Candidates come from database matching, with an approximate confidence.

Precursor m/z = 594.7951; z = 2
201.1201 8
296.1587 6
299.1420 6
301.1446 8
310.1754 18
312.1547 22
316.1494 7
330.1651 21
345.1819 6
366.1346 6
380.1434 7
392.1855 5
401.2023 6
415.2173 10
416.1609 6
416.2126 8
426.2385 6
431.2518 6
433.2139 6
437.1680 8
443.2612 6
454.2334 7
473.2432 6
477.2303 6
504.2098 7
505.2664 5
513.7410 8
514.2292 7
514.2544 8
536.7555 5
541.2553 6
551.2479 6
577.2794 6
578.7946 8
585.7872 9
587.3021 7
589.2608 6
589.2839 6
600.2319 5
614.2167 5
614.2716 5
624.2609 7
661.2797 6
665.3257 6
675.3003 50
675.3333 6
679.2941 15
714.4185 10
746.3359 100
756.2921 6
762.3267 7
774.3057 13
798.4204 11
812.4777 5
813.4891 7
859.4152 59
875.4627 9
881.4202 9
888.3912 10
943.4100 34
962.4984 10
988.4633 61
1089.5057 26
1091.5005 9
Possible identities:
1) VTELASDYYK	0.99
PTMs: none | Calculated mass: 1187.5710 Da | Intensity explained: 52% | Source protein: Cytochrome c peroxidase (SAMN05444388_102589, A0A1M6WM85) | Location: 254-263 | Taxon: Flavobacterium johnsoniae | Precursor neutral mass: 1187.576 Da | Residues whose order the peaks leave open: S6-D7, Y9-K10
Peaks accounted for:
201.1201 8 b2
296.1587 6 unassigned
299.1420 6 unassigned
301.1446 8 unassigned
310.1754 18 y2
312.1547 22 b3-H2O
316.1494 7 unassigned
330.1651 21 b3
345.1819 6 unassigned
366.1346 6 unassigned
380.1434 7 unassigned
392.1855 5 unassigned
401.2023 6 internal ELAS
415.2173 10 internal TELA
416.1609 6 unassigned
416.2126 8 unassigned
426.2385 6 unassigned
431.2518 6 unassigned
433.2139 6 unassigned
437.1680 8 internal ASDY
443.2612 6 unassigned
454.2334 7 unassigned
473.2432 6 y3
477.2303 6 unassigned
504.2098 7 unassigned
505.2664 5 unassigned
513.7410 8 unassigned
514.2292 7 unassigned
514.2544 8 unassigned
536.7555 5 unassigned
541.2553 6 unassigned
551.2479 6 unassigned
577.2794 6 unassigned
578.7946 8 unassigned
585.7872 9 parent-H2O²⁺
587.3021 7 unassigned
589.2608 6 unassigned
589.2839 6 unassigned
600.2319 5 unassigned
614.2167 5 unassigned
614.2716 5 unassigned
624.2609 7 unassigned
661.2797 6 unassigned
665.3257 6 unassigned
675.3003 50 y5
675.3333 6 unassigned
679.2941 15 unassigned
714.4185 10 unassigned
746.3359 100 y6
756.2921 6 unassigned
762.3267 7 unassigned
774.3057 13 unassigned
798.4204 11 unassigned
812.4777 5 unassigned
813.4891 7 unassigned
859.4152 59 y7
875.4627 9 unassigned
881.4202 9 unassigned
888.3912 10 unassigned
943.4100 34 unassigned
962.4984 10 unassigned
988.4633 61 y8
1089.5057 26 y9
1091.5005 9 unassigned

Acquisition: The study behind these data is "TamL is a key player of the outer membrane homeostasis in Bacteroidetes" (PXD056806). Organism: Flavobacterium johnsoniae. Conditions of this sample: medium: CYE medium. The proteins were cleaved with trypsin. Acquired on timsTOF Pro.